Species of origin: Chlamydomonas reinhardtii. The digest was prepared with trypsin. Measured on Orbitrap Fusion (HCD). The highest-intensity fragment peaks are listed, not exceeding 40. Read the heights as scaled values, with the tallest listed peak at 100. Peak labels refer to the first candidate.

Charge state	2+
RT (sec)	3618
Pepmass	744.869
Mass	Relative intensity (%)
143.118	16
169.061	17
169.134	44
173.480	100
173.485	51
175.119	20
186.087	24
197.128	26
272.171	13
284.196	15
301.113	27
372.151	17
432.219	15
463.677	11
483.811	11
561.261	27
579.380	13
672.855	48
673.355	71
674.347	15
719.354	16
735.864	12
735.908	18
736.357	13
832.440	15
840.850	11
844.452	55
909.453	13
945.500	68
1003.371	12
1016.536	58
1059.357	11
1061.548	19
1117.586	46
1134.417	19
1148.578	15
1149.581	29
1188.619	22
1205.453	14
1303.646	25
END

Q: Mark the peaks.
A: 169.06 (b2-NH3); 175.12 (y1); 186.09 (b2); 284.20 (internal-GLL); 301.11 (b3); 372.15 (b4); 432.22 (y3); 561.26 (y4); 674.35 (y5); 735.86 (precursor-H2O^2); 736.36 (precursor-NH3^2); 844.45 (y7); 945.50 (y8); 1016.54 (y9); 1117.59 (y10); 1188.62 (y11); 1303.65 (y12)

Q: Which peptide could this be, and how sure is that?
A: GQDATATGLLEQER
Estimated confidence: secure, 99%